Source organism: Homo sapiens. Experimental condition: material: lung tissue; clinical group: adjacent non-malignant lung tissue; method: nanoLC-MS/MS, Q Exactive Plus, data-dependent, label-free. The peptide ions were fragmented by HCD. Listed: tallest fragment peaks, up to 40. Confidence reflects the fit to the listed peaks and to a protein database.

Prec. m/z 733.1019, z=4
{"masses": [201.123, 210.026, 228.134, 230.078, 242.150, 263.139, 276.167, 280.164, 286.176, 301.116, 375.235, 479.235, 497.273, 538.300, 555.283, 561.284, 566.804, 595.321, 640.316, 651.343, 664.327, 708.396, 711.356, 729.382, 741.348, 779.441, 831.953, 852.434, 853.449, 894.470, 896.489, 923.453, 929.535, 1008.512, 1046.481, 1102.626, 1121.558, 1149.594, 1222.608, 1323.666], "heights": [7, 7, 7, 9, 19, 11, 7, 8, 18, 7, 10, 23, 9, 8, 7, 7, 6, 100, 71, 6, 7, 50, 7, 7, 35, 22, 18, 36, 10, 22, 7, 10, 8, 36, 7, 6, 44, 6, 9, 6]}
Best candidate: TALASAVDAMDFINDATDVNDALGYVTR (highly likely)
Mods: none | Elemental formula: C125H197N33O46S | Calculated monoisotopic mass: 2928.3811 Da | Mass error: -0.9 ppm | Bond coverage: 13 of 27
Interpreted peaks: 276.167 y2 | 375.235 y3 | 538.300 y4 | 595.321 y5 | 708.396 y6 | 779.441 y7 | 894.470 y8 | 1008.512 y9 | 1222.608 y11 | 1323.666 y12 | 286.176 b3 | 729.382 b8 | 1046.481 b11 | 497.273 b6-H2O | 201.123 VT internal | 228.134 IN internal | 230.078 ND internal | 242.150 ALG internal | 263.139 YV internal | 301.116 NDA internal